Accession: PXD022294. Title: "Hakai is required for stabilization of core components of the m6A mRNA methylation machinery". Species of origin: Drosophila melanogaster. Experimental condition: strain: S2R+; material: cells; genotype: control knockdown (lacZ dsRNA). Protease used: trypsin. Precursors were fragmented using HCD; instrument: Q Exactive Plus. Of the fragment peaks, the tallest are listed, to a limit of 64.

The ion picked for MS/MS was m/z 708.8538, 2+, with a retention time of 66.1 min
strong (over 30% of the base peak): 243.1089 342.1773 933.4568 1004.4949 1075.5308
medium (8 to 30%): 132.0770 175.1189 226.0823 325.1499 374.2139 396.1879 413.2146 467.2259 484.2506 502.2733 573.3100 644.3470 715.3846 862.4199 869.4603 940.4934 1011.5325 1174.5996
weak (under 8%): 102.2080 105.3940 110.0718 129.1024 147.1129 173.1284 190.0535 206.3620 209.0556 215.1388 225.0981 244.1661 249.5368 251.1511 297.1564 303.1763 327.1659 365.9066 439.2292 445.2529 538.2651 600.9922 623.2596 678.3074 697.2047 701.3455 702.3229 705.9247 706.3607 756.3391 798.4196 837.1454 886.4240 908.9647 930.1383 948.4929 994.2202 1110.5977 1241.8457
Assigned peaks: [(175.1189, "y1 +R"), (303.1763, "y2 +Q"), (374.2139, "y3 +A"), (445.2529, "y4 +A"), (502.2733, "y5 +G"), (573.3100, "y6 +A"), (644.3470, "y7 +A"), (715.3846, "y8 +A"), (862.4199, "y9 +M(ox)"), (933.4568, "y10 +A"), (1004.4949, "y11 +A"), (1075.5308, "y12 +A"), (538.2651, "y12++"), (1174.5996, "y13 +V"), (243.1089, "b2 +NQ"), (342.1773, "b3 +V"), (413.2146, "b4 +A"), (484.2506, "b5 +A"), (702.3229, "b7 +AM(ox)"), (798.4196, "y9-CH4SO"), (869.4603, "y10-CH4SO"), (940.4934, "y11-CH4SO"), (1011.5325, "y12-CH4SO"), (1110.5977, "y13-CH4SO"), (225.0981, "b2-H2O"), (226.0823, "b2-NH3"), (325.1499, "b3-NH3"), (396.1879, "b4-NH3"), (756.3391, "b8-NH3")]
Candidates, best first:
  NQVAAAM(ox)AAAGAAQR: 99%
Modified residues: oxidation on M7 | Elemental formula: C56H97N21O20S | Precursor error: -0.6 ppm | Bond coverage: 13 of 14 | Precursor neutral mass: 1415.693 Da